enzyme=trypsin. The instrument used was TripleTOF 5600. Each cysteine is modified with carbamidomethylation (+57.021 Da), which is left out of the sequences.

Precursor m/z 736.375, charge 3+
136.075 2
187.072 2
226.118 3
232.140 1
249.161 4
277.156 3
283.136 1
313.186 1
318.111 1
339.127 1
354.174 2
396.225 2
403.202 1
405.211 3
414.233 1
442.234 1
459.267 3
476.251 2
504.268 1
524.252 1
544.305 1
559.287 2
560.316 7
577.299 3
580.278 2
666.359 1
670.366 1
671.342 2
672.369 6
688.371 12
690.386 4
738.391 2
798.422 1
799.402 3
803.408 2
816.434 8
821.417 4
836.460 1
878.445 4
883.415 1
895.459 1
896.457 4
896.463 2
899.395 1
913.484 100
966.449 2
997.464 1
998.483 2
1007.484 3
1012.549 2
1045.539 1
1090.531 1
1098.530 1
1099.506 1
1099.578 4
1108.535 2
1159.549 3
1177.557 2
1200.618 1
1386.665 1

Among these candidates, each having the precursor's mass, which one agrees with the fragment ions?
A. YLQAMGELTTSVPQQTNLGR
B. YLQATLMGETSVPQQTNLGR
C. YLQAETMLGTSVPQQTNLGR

Answer: B

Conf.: 99%
Annotated peaks: imm Y (136.075); internal GE (187.072); internal PQ (226.118); y2 (232.140); a2 (249.161); b2 (277.156); internal LQA (313.186); internal MGE (318.111); internal PQQ (354.174); internal TLMG (403.202); b3 (405.211); internal LQAT (414.233); y4-NH3 (442.234); y4 (459.267); b4 (476.251); b5-H2O (559.287); y5 (560.316); b5 (577.299); y6-H2O (670.366); y6-NH3 (671.342); b6-H2O (672.369); y6 (688.371); b6 (690.386); y7-H2O (798.422); y7-NH3 (799.402); b7-H2O (803.408); y7 (816.434); b7 (821.417); b8 (878.445); y8-H2O (895.459); y8-NH3 (896.457); y8 (913.484); b9 (1007.484); y9 (1012.549); b10-H2O (1090.531); y10 (1099.578); b10 (1108.535); b11-H2O (1177.557); y11 (1200.618)